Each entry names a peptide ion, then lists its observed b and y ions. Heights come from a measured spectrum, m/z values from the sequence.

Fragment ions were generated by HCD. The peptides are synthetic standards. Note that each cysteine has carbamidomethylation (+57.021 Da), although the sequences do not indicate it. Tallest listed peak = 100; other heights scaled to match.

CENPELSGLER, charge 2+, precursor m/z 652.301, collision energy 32
175.119 9 y1, 290.081 36 b2, 304.162 3 y2, 404.123 26 b3, 417.246 1 y3, 450.743 14 y8 2+,
474.267 10 y4, 507.764 2 y9 2+, 561.299 25 y5, 630.219 2 b5, 674.383 24 y6, 803.426 12 y7,
900.479 100 y8, 1014.521 34 y9, 1143.564 4 y10

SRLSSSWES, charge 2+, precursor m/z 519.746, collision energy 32
106.050 19 y1, 235.092 5 y2, 244.140 3 b2, 357.224 1 b3, 402.704 3 b7 2+, 444.257 5 b4,
467.225 3 b8 2+, 531.289 11 b5, 618.321 62 b6, 804.400 100 b7, 933.442 23 b8

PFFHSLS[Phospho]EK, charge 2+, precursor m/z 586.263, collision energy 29
147.113 36 y1, 245.128 100 b2, 276.155 9 y2, 392.197 27 b3, 529.256 20 b4, 616.288 10 b5,
643.270 10 y5, 729.372 8 b6, 780.329 11 y6, 1074.466 8 y8

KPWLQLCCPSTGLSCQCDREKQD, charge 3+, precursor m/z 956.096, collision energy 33
134.045 12 y1, 226.155 100 b2, 262.103 55 y2, 338.175 8 y5 2+, 390.198 20 y3, 412.234 63 b3,
475.703 13 y7 2+, 519.241 10 y4, 525.318 62 b4, 543.765 12 b8 2+, 619.748 10 y9 2+, 653.377 55 b5,
663.264 30 y10 2+, 675.342 74 y5, 766.461 80 b6, 790.369 33 y6, 890.883 35 y15 2+, 926.492 66 b7,
950.400 79 y7, 970.898 21 y16 2+, 1050.914 13 y17 2+, 1078.458 42 y8, 1086.522 83 b8, 1228.027 12 y20 2+,
1238.489 37 y9, 1325.521 63 y10, 1495.626 13 y12

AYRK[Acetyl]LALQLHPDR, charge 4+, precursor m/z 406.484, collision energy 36
175.119 57 y1, 194.103 3 y3 2+, 262.632 15 y4 2+, 281.161 3 b4 2+, 290.146 7 y2, 319.174 4 y5 2+,
337.703 3 b5 2+, 387.199 100 y3, 391.209 18 b3, 439.746 5 y7 2+, 475.264 3 y8 2+, 524.258 46 y4,
561.314 13 b4, 637.342 37 y5, 674.398 22 b5, 745.436 6 b6, 765.400 19 y6, 878.484 3 y7

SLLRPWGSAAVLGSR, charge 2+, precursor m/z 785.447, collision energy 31
175.119 35 y1, 201.123 27 b2, 262.151 3 y2, 314.207 8 b3, 319.172 6 y3, 432.257 7 y4,
470.309 64 b4, 484.769 5 b9 2+, 520.288 14 b10 2+, 531.325 2 y5, 550.796 21 y11 2+, 569.822 4 b11 2+,
602.362 4 y6, 628.847 6 y12 2+, 654.875 2 b13 2+, 673.399 7 y7, 685.389 4 y13 2+, 741.931 2 y14 2+,
753.441 7 b6, 760.431 5 y8, 810.462 2 b7, 817.453 19 y9, 897.494 2 b8, 968.531 5 b9,
1003.532 7 y10, 1039.568 16 b10, 1100.585 100 y11, 1138.637 21 b11, 1251.721 11 b12, 1308.742 5 b13,
1395.774 8 b14

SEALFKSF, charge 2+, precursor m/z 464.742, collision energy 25
166.086 10 y1, 217.082 100 b2, 253.118 7 y2, 288.119 44 b3, 321.186 2 y5 2+, 356.705 2 y6 2+,
381.213 23 y3, 401.203 6 b4, 528.282 47 y4, 548.271 1 b5, 641.366 29 y5, 676.366 1 b6,
712.403 97 y6, 763.398 5 b7, 841.445 2 y7